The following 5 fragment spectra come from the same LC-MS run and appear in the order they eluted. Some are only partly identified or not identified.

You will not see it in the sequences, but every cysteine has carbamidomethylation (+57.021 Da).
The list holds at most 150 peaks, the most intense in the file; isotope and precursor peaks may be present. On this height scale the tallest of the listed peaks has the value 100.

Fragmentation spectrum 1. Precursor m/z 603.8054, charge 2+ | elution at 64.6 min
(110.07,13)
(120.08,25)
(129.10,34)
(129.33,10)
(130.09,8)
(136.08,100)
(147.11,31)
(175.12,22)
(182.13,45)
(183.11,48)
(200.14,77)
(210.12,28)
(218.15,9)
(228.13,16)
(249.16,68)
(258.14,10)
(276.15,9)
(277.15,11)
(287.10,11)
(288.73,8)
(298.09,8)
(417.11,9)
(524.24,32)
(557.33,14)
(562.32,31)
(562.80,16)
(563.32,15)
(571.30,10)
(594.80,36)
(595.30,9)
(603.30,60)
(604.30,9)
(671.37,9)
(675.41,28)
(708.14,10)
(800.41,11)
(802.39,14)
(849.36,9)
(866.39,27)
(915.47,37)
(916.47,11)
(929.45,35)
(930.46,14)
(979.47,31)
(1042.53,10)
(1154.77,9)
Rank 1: YLEENPLEAK at M+1 [about even]; or YLEENPIEAK at M+1 [about even]
Measured neutral mass: 1205.596 Da (M+1 peak)
What each peak is (top candidate): 129.10 y1-H2O; 130.09 y1-NH3; 136.08 imm. Y; 147.11 y1; 200.14 y2-H2O; 218.15 y2; 249.16 a2; 277.15 b2; 557.33 y5; 603.30 parent^2; 671.37 y6; 800.41 y7; 929.45 y8; 930.46 y8 M+1; 1042.53 y9

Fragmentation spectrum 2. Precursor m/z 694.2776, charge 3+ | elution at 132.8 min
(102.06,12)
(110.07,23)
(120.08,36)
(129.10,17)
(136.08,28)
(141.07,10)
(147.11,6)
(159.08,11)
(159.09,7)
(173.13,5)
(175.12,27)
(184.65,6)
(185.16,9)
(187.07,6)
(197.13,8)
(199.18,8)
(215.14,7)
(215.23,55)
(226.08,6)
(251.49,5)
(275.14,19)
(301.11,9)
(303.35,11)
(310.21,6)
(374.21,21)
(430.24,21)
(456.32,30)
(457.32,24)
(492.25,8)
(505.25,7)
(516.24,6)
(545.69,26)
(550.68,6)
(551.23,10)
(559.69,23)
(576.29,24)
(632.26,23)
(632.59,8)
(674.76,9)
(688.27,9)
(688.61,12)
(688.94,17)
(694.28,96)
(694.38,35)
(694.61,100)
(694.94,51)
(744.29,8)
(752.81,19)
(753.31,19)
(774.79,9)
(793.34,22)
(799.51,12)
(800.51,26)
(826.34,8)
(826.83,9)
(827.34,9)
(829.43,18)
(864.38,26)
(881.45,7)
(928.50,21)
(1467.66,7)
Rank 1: GENEFGVMSEVAGCAMAGAR, carrying a calcium ion in place of two protons (+37.947 Da) at an undetermined site [highly likely]
Measured neutral mass: 2079.811 Da
What each peak is: 102.06 imm. E; 120.08 imm. F; 159.08 a2; 175.12 y1; 187.07 b2; 301.11 b3; 374.21 y4; 505.25 y5; 576.29 y6; 632.26 y18^3; 632.59 y18^3 M+1; 674.76 y13^2; 688.27 parent-H2O^3; 688.61 parent-H2O^3 M+1; 688.94 parent-H2O^3 M+2; 694.28 parent^3; 694.61 parent^3 M+1; 694.94 parent^3 M+2; 744.29 y15-NH3^2; 752.81 y15^2; 753.31 y15^2 M+1; 793.34 y8; 826.34 y16^2; 864.38 y9

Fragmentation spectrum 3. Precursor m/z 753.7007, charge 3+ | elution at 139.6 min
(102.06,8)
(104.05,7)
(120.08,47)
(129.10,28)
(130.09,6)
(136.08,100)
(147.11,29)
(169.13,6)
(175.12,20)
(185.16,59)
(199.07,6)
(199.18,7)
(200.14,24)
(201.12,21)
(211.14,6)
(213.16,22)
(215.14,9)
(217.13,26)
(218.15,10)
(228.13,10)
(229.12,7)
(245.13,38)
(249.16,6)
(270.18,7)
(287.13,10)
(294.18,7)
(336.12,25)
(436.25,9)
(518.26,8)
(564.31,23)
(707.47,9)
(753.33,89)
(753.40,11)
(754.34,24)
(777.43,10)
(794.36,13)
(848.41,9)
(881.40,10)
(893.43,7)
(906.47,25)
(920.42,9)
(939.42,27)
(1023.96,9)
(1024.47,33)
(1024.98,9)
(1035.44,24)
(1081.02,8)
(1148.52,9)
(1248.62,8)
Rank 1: DGYLTANIYAN(deam)GVENVQAAFK [highly likely]
Mods: deamidation on N11; Monoisotopic mass: 2258.0855 Da; Measured neutral mass: 2258.080 Da
What each peak is: 102.06 imm. E; 120.08 imm. F; 129.10 y1-H2O; 130.09 y1-NH3; 136.08 imm. Y; 147.11 y1; 287.13 internal-TAN; 294.18 y2; 336.12 b3; 436.25 y4; 564.31 y5; 777.43 y7; 848.41 b8; 906.47 y8; 1248.62 y12

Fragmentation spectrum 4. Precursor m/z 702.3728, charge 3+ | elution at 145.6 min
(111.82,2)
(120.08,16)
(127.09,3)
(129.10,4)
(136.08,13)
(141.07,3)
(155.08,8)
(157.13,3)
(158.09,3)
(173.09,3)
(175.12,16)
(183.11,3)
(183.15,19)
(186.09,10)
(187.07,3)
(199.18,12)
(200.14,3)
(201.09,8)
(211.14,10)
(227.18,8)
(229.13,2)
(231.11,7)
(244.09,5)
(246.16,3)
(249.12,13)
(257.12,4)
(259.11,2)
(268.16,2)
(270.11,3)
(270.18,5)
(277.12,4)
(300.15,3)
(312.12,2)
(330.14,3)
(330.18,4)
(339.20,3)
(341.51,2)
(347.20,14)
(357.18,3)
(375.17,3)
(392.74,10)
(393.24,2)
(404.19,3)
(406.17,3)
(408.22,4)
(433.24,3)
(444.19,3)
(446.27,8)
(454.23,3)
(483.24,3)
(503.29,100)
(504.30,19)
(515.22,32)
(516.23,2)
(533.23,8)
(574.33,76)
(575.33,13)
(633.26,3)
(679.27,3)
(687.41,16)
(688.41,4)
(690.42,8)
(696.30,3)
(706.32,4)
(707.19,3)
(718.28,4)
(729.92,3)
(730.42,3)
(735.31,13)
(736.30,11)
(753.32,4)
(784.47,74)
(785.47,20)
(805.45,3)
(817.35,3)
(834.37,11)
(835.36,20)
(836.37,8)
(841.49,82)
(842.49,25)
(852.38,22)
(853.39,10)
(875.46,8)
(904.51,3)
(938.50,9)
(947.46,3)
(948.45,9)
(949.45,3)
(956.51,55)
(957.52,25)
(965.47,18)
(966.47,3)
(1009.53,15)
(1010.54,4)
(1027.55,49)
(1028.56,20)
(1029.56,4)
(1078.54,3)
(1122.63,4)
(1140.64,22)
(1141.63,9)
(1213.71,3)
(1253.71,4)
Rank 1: none found
Measured neutral mass: 2104.097 Da

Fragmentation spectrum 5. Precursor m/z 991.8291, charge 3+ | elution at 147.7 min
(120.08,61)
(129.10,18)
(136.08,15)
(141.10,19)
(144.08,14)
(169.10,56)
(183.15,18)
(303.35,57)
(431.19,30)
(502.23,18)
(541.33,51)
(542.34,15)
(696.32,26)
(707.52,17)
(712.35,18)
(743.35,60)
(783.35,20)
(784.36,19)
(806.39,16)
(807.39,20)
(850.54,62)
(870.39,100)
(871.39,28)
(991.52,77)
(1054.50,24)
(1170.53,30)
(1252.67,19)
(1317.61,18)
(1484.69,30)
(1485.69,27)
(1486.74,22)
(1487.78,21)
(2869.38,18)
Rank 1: KIDLAPLVESADFSPAFDALSSSVM(ox)ESK at M+3 [highly likely]
Mods: oxidation on M25; Monoisotopic mass: 2969.4580 Da; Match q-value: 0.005; Measured neutral mass: 2972.465 Da (M+3 peak)
What each peak is: 120.08 imm. F; 129.10 y1-H2O; 141.10 internal-AP-CO; 169.10 internal-AP; 431.19 internal-PAFD; 502.23 internal-PAFDA; 541.33 b5; 542.34 b5 M+1; 696.32 y6; 783.35 y7; 784.36 y7 M+1; 806.39 y8-CH4SO; 807.39 y8-CH4SO M+1; 850.54 b8; 870.39 y8; 871.39 y8 M+1; 1054.50 y10; 1252.67 b12; 1484.69 y14; 1485.69 y14 M+1

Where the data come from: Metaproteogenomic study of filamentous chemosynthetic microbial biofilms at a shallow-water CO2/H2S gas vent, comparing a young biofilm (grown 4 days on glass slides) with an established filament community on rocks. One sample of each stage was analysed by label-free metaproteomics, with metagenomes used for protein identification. Conditions of this sample: organism: microbial mat metagenome (Epsilon- and Gammaproteobacteria); material: filamentous microbial biofilm; setting: shallow-water marine gas vent, about 3 m depth; extract: total protein, Laemmli buffer and urea, in-gel trypsin digest; method: label-free nanoLC-MS/MS, C18, Q Exactive HF, data-dependent acquisition. Cleaved with trypsin.